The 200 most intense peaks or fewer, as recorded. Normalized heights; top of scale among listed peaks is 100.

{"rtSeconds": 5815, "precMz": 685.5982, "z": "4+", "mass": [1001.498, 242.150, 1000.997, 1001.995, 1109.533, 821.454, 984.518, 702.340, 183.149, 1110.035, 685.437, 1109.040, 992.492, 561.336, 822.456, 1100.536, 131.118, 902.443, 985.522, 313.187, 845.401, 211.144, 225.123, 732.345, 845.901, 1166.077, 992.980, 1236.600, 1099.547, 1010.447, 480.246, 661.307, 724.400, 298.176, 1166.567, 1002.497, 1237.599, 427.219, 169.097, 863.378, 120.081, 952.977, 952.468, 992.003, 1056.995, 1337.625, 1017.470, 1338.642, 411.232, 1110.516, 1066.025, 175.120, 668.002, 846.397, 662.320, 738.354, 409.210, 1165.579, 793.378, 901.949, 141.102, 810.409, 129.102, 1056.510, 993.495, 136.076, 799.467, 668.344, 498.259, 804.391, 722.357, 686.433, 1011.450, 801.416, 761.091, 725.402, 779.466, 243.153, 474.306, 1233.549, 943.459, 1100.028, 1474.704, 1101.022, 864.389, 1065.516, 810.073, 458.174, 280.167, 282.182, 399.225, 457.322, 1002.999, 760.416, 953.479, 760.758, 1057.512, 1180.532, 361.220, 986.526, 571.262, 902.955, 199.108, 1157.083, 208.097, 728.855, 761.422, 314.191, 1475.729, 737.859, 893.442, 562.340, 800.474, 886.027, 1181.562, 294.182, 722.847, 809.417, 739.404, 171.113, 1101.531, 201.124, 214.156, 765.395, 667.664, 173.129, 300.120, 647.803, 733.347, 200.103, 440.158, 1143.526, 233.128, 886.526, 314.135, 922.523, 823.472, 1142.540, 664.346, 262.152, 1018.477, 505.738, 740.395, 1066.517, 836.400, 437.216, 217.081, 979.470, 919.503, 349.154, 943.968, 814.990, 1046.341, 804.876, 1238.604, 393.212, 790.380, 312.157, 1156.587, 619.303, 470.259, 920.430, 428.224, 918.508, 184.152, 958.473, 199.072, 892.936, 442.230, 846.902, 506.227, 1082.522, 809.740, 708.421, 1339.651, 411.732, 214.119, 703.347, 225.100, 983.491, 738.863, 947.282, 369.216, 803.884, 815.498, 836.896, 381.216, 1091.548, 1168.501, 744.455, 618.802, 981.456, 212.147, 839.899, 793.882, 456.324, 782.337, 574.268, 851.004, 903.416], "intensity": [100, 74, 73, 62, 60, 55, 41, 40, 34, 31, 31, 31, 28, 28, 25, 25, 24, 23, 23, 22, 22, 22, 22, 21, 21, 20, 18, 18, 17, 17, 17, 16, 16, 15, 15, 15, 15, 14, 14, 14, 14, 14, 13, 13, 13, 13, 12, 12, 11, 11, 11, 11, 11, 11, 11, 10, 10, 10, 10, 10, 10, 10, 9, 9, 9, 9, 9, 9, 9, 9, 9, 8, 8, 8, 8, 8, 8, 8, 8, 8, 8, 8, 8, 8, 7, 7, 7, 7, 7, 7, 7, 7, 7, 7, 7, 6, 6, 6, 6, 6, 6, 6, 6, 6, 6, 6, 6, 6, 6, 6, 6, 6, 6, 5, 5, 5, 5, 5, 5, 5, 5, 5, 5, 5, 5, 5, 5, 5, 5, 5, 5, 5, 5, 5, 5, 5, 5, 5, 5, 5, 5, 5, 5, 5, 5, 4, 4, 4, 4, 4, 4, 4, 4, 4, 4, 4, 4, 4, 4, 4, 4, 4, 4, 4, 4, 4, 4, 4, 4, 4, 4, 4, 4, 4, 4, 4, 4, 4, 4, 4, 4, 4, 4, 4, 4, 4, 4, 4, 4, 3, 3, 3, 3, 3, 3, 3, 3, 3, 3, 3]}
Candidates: {"LQAPLSEPTLSQHTHDYPYSLVSR": "99%"}
Mods: none | Monoisotopic mass: 2738.3664 Da | Share of listed intensity explained: 65% | Bond coverage: 20 of 23 | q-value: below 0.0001 | Neutral mass: 2738.364 Da
Ion assignments:
immonium Y	136.076
int(AP-CO)	141.102
int(AP)	169.097
int(PT-CO)	171.113
int(LS-CO)	173.129
y1	175.120
int(PL-CO)	183.149
int(PL-CO) isotope	184.152
int(SE-H2O)	199.072
int(PT)	199.108
int(QA)	200.103
int(LS)	201.124
int(PL)	211.144
int(PL) isotope	212.147
a2	214.156
int(SE)	217.081
b2-NH3	225.123
b2	242.150
b2 isotope	243.153
y2	262.152
int(PLS-H2O)	280.167
int(APL)	282.182
int(PLS)	298.176
b3	313.187
int(SEP)	314.135
b3 isotope	314.191
y3	361.220
int(APLS)	369.216
b4-NH3	393.212
int(PTLS)	399.225
y7++	411.232
y7++ isotope	411.732
int(PLSE)	427.219
int(PLSE) isotope	428.224
y4	474.306
y5	561.336
y5 isotope	562.340
y10++	618.802
y10++ isotope	619.303
int(PTLSQH)	664.346
y17+++	667.664
y17+++ isotope	668.002
y6	724.400
y6 isotope	725.402
y12-H2O++	728.855
y12++	737.859
b7	739.404
y13-NH3++	793.378
y13-NH3++ isotope	793.882
y21+++	809.740
y21+++ isotope	810.073
y21+++ 2nd isotope	810.409
y7	821.454
y7 isotope	822.456
y14-H2O++	836.400
y14-H2O++ isotope	836.896
y14++	845.401
y14++ isotope	845.901
y14++ 2nd isotope	846.397
y14++ 3rd isotope	846.902
y15-H2O++	892.936
y15-NH3++	893.442
y15++	901.949
b9-H2O	919.503
y16-H2O++	943.459
y16-H2O++ isotope	943.968
y16++	952.468
y16++ isotope	952.977
y16++ 2nd isotope	953.479
y8	984.518
y8 isotope	985.522
y8 2nd isotope	986.526
y17-H2O++	992.003
y17-NH3++	992.492
y17++	1000.997
y17++ isotope	1001.498
y17++ 2nd isotope	1001.995
y17++ 3rd isotope	1002.497
y18-H2O++	1056.510
y18-NH3++	1056.995
y18++	1065.516
y18++ isotope	1066.025
y9-NH3	1082.522
y9	1099.547
y19-H2O++	1100.028
y19-NH3++	1100.536
y19++	1109.040
y19++ isotope	1109.533
y19++ 2nd isotope	1110.035
y20-H2O++	1156.587
y20-H2O++ isotope	1157.083
y20++	1165.579
y20++ isotope	1166.077
b21-NH3++	1181.562
y10	1236.600
y10 isotope	1237.599
y10 2nd isotope	1238.604
y12	1474.704

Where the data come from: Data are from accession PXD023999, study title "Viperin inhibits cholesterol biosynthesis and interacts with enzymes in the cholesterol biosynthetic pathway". The biological material was derived from Homo sapiens. Proteolytic enzyme: trypsin. Acquisition: HCD on Orbitrap Fusion.